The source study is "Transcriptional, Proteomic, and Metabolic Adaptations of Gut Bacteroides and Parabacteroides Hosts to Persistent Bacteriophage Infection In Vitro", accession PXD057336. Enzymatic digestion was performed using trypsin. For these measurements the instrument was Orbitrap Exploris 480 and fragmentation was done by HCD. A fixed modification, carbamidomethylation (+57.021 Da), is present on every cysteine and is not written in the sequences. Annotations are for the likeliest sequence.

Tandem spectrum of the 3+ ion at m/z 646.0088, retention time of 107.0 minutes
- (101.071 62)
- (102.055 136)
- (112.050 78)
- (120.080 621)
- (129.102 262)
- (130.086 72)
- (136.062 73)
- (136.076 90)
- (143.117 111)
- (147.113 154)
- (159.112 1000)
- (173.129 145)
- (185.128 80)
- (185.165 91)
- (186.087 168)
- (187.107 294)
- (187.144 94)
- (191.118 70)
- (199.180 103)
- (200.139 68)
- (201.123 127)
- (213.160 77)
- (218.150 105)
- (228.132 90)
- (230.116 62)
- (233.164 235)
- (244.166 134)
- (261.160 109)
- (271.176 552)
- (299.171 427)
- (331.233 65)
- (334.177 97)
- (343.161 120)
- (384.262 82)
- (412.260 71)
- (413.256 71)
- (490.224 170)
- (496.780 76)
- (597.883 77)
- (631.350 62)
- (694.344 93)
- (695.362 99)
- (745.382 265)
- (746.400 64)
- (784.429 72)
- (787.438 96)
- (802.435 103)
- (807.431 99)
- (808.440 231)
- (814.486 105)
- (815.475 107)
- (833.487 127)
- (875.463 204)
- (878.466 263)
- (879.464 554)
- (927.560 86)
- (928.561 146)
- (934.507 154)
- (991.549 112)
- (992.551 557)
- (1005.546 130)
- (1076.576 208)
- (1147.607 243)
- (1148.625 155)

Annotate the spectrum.
147.113,y1 +K
244.166,y2 +P
787.438,y7
934.507,y8 +F
1005.546,y9 +A
1076.576,y10 +A
1147.607,y11 +A
745.382,y14^2 +NDI
875.463,y16^2 +FL
187.107,b2 +SV
334.177,b3 +F
129.102,y1-H2O
130.086,y1-NH3
159.112,a2
343.161,internal LND
101.071,Q immonium
102.055,E immonium
120.080,F immonium

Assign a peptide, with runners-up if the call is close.
SVFLNDIAAAFEASQKPK
Estimated probability: 99%
Apparently also in the isolation window: AGGIIAIM[Oxidation]SELAK, charge 2, m/z 645.36; its peaks: b3 186.087, y2 218.150, b4 299.171, y3 331.233, y6 694.344, y7 807.431, y8 878.466, y9 991.549